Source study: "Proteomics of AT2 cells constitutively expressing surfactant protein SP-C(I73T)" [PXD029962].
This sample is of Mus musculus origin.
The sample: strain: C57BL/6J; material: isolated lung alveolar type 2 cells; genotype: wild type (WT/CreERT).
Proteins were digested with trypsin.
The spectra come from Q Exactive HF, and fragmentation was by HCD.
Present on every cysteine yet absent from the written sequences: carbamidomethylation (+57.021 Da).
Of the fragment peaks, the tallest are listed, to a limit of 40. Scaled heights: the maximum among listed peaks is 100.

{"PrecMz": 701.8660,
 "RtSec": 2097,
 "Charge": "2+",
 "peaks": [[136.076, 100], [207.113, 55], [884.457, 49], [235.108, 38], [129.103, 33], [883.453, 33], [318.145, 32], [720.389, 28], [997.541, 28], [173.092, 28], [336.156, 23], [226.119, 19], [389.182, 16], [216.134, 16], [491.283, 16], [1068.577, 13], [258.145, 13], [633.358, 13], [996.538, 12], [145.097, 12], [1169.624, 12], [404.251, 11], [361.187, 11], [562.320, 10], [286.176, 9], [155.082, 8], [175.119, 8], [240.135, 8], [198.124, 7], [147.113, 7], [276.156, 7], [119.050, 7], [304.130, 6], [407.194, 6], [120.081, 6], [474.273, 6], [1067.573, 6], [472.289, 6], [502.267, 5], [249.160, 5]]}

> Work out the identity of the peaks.
147.113  y1
276.156  y2
404.251  y3
491.283  y4
562.320  y5
633.358  y6
720.389  y7
883.453  y8
996.538  y9
1067.573  y10
235.108  b2
336.156  b3
407.194  b4
129.103  y1-H2O
258.145  y2-H2O
318.145  b3-H2O
389.182  b4-H2O
502.267  b5-H2O
207.113  a2
145.097  internal-AT-CO
155.082  internal-AT-H2O
173.092  internal-AT
198.124  internal-SK-H2O
216.134  internal-SK
286.176  internal-TAL
136.076  Imm-Y

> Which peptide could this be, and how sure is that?
YATALYSAASKEK
Match probability: 0.99